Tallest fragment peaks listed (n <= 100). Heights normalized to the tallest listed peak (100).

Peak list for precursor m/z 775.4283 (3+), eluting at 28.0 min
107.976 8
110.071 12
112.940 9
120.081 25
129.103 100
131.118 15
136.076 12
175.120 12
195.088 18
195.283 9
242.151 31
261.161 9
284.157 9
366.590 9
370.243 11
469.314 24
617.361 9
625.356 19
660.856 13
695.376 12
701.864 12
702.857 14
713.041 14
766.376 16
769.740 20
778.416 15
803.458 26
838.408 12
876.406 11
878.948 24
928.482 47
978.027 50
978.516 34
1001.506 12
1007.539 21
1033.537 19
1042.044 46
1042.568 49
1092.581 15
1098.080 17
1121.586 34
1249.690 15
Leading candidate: LQKVVSDYAAKNGFSVILESR, confident
Modified residues: none
Theoretical neutral mass: 2323.2536 Da
Mass error: +4.1 ppm
Matched intensity: 52%
Bonds covered: 11 of 20
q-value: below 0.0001
Protein match: Molecular chaperone Skp (C3Y92_03375, A0A4P6HIT8)
Protein positions: 125-145
Measured neutral mass: 2323.263 Da
Order taken from the database: L1-Q2, S6-A9, G13-F14, S15-V16, I17-S20
Ions assigned:
- 120.081: imm F
- 136.076: imm Y
- 175.120: y1
- 242.151: b2
- 370.243: b3
- 469.314: b4
- 617.361: y5
- 625.356: y11(2+)
- 660.856: y12(2+)
- 769.740: parent-NH3(3+)
- 803.458: y7
- 878.948: y16(2+)
- 928.482: y17(2+)
- 978.027: y18(2+)
- 1007.539: y9
- 1033.537: y19-NH3(2+)
- 1042.044: y19(2+)
- 1121.586: y10
- 1249.690: y11

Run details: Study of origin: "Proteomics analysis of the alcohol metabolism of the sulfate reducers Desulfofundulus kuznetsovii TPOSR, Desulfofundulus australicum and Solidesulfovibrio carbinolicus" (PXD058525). Recorded for this sample: material: cells; genotype: wild type; treatment: electron donor: ethanol; dose: 20 mM; medium: sulfate basal medium with cobalt and vitamin B12; time: mid-exponential phase. For digestion, trypsin was used. The instrument in this experiment was Orbitrap Exploris 480; ions were fragmented by HCD.